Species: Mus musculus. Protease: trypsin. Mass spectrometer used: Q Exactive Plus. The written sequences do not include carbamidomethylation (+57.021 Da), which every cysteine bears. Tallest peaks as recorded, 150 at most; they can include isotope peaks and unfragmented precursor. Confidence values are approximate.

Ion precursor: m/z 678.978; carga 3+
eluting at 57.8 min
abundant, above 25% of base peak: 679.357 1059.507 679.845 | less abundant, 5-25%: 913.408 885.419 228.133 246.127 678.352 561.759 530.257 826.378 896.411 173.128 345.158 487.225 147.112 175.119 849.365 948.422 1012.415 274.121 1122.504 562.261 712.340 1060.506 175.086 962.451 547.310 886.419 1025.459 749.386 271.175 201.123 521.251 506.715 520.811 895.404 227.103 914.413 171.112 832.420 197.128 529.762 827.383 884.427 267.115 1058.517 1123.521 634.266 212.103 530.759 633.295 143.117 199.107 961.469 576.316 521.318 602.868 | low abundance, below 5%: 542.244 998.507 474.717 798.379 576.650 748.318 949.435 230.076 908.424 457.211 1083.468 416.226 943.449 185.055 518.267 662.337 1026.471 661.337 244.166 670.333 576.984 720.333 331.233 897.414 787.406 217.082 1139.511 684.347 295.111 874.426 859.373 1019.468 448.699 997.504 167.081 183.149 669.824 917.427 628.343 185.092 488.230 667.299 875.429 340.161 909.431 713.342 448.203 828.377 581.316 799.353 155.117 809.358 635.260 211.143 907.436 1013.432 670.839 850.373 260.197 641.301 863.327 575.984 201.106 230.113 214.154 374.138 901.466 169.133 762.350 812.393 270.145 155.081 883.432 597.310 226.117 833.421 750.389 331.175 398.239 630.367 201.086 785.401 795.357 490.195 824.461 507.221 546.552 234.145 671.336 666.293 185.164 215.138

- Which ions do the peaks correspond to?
  y1 at 147.112 | y2 at 260.197 | y3 at 331.233 | y5 at 547.310 | y6 at 749.386 | y7 at 896.411 | y8 at 1025.459 | y9 at 1122.504 | y9 2+ at 561.759 | b2 at 230.076 | b4 at 487.225 | b6 at 641.301 | b7 at 712.340 | b8 at 826.378 | b9 at 913.408 | b9 2+ at 457.211 | b11 at 1139.511 | y7-CH4SO at 832.420 | y9-CH4SO at 1058.517 | y9-CH4SO 2+ at 529.762 | b8-NH3 at 809.358 | b9-H2O at 895.404 | b9-H2O 2+ at 448.203 | b9-NH3 2+ at 448.699 | b12-NH3 2+ at 635.260 | a8 at 798.379 | a9 at 885.419 | internal PGA at 226.117 | internal PGAN at 340.161 | internal PEM[+15.9949] at 374.138 | internal W[+15.9949]SEA at 490.195 | b4 iso1 at 488.230 | y9 2+ iso1 at 562.261 | b7 iso1 at 713.342 | y6 iso1 at 750.389 | b8 iso1 at 827.383 | y7-CH4SO iso1 at 833.421 | a9 iso1 at 886.419 | y7 iso1 at 897.414 | b9 iso1 at 914.413 | y8 iso1 at 1026.471

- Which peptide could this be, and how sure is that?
  DNTRPGANSPEM[+15.9949]W[+15.9949]SEAIK, 90%

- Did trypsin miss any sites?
  No, none.

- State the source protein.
  ATP-dependent RNA helicase DDX1 (Ddx1, Q91VR5), residues 473 to 490.

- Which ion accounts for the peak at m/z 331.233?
  That peak, m/z 331.233, is y3: the last 3 residues (AIK), charge 1+.